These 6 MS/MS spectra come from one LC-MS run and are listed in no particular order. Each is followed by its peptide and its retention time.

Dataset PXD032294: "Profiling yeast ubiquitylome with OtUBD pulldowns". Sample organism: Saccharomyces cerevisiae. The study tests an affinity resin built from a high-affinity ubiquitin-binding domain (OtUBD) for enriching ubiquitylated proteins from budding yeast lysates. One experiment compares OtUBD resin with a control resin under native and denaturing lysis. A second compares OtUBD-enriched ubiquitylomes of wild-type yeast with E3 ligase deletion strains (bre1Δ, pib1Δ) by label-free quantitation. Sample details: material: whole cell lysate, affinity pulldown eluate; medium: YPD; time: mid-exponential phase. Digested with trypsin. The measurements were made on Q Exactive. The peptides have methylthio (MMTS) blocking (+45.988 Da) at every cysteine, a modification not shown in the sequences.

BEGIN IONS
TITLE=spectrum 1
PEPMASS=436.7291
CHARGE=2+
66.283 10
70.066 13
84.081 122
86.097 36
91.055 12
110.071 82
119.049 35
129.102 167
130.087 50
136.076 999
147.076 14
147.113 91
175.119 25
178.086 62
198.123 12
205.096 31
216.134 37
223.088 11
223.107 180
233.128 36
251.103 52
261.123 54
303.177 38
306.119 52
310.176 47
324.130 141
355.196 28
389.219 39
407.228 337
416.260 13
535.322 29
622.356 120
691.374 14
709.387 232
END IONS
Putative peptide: YSSKPYK
How sure: 0.99
Fragment ions:
- 136.076: immonium Y
- 407.228: y3
- 709.387: y6
- 223.107: a2
- 129.102: y1-H2O
- 84.081: immonium K-NH3
- 622.356: y5
- 147.113: y1
- 261.123: PY internal
- 251.103: b2
- 130.087: y1-NH3
- 310.176: y2
- 389.219: y3-H2O
- 216.134: SK internal
- 233.128: PY-CO internal
- 535.322: y4
- 355.196: y6^2
- 691.374: y6-H2O
- 70.066: immonium P
- 198.123: SK-H2O internal
Retention time: 20.0 min

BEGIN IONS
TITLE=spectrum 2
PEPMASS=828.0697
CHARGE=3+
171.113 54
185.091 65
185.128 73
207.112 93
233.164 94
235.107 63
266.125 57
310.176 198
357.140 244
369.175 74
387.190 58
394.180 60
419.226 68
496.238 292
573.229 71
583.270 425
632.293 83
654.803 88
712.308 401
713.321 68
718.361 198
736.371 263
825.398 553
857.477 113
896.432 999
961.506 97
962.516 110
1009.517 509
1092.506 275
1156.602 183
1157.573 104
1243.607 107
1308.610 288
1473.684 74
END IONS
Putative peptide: VVHQQGSPSGDFSFLALESGEYK
How sure: 0.99
Fragment ions:
- 896.432: y8
- 825.398: y7
- 1009.517: y9
- 583.270: y5
- 712.308: y6
- 496.238: y4
- 1092.506: b11
- 736.371: b7
- 357.140: PSGD internal
- 310.176: y2
- 718.361: b7-H2O
- 1243.607: y11
- 207.112: FS-CO internal
- 654.803: b13-H2O^2
- 1473.684: b14
- 185.128: LA internal
- 419.226: SFLA internal
- 185.091: SP internal
- 235.107: FS internal
- 394.180: HQQ internal
- 266.125: HQ internal
Retention time: 131.9 min

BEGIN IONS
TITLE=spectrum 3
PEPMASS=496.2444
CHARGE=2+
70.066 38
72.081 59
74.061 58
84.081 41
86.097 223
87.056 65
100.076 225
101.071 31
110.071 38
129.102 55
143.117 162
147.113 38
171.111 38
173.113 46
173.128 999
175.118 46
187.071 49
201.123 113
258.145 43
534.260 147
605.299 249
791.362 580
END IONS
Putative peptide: SIGEASTGNR
How sure: 0.99
Fragment ions:
- 173.128: a2
- 791.362: y8
- 605.299: y6
- 86.097: immonium L/I
- 143.117: IG-CO internal
- 534.260: y5
- 201.123: b2
- 87.056: immonium N
- 74.061: immonium T
- 187.071: GE internal
- 175.118: y1
- 258.145: b3
- 171.111: IG internal
Retention time: 25.1 min

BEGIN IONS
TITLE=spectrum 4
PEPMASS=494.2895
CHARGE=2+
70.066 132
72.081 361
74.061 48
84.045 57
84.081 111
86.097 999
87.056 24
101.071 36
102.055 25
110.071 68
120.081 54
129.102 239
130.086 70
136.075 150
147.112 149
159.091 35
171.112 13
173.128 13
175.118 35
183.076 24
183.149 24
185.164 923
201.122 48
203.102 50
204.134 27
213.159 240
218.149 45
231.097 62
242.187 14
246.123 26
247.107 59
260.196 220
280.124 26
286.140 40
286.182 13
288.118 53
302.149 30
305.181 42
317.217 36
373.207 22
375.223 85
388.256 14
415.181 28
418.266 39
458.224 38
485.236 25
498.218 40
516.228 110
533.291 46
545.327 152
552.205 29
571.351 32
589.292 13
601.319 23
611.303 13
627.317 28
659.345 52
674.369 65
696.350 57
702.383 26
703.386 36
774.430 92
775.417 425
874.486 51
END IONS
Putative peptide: LVTEGIDIK
How sure: 0.99
Fragment ions:
- 86.097: immonium L/I
- 185.164: a2
- 775.417: y7
- 72.081: immonium V
- 213.159: b2
- 129.102: y1-H2O
- 260.196: y2
- 545.327: y5
- 147.112: y1
- 84.081: immonium K-NH3
- 375.223: y3
- 130.086: y1-NH3
- 674.369: y6
- 231.097: TE internal
- 84.045: immonium E-H2O
- 288.118: TEG internal
- 874.486: y8
- 203.102: TE-CO internal
- 201.122: VT internal
- 74.061: immonium T
- 286.140: GID internal
- 415.181: EGID internal
- 102.055: immonium E
- 242.187: y2-H2O
- 173.128: VT-CO internal
- 171.112: GI internal
Retention time: 78.7 min

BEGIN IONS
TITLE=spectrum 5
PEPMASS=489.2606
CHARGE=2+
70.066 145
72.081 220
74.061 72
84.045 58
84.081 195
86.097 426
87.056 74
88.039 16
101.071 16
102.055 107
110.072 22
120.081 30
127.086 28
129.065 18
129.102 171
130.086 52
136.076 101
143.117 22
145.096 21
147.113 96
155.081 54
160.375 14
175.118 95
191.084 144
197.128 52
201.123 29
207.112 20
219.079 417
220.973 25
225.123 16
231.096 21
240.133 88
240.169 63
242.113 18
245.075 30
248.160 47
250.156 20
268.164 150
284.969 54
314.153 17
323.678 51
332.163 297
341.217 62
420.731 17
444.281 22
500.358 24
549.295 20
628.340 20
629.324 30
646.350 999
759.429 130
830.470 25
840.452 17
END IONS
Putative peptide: M[Oxidation]ALPSTSVR
How sure: 0.90
Fragment ions:
- 646.350: y6
- 86.097: immonium L/I
- 219.079: b2
- 332.163: b3
- 72.081: immonium V
- 268.164: b3-CH4SO
- 70.066: immonium P
- 191.084: a2
- 759.429: y7
- 175.118: y1
- 74.061: immonium T
- 155.081: b2-CH4SO
- 323.678: y6^2
- 629.324: y6-NH3
- 830.470: y8
- 549.295: y5
- 628.340: y6-H2O
- 314.153: b3-H2O
Retention time: 48.6 min

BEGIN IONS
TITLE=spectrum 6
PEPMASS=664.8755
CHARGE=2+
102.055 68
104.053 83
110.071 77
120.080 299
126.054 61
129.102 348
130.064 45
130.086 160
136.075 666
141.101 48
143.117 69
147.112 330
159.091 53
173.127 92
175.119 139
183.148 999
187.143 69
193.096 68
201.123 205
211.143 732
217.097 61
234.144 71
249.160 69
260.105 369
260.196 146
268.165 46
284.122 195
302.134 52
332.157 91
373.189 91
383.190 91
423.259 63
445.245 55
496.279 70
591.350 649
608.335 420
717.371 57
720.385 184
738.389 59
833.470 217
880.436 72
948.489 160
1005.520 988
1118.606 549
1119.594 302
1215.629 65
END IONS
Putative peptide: LPLGDIEPAYLK
How sure: 0.99
Fragment ions:
- 183.148: a2
- 1005.520: y9
- 211.143: b2
- 136.075: immonium Y
- 591.350: y5
- 1118.606: y10
- 608.335: y11^2
- 129.102: y1-H2O
- 147.112: y1
- 833.470: y7
- 720.385: y6
- 948.489: y8
- 130.086: y1-NH3
- 260.196: y2
- 332.157: PAY internal
- 383.190: PLGD internal
- 496.279: b5
- 102.055: immonium E
- 423.259: y3
- 738.389: b7
- 445.245: PAYL internal
- 268.165: PLG internal
Retention time: 125.0 min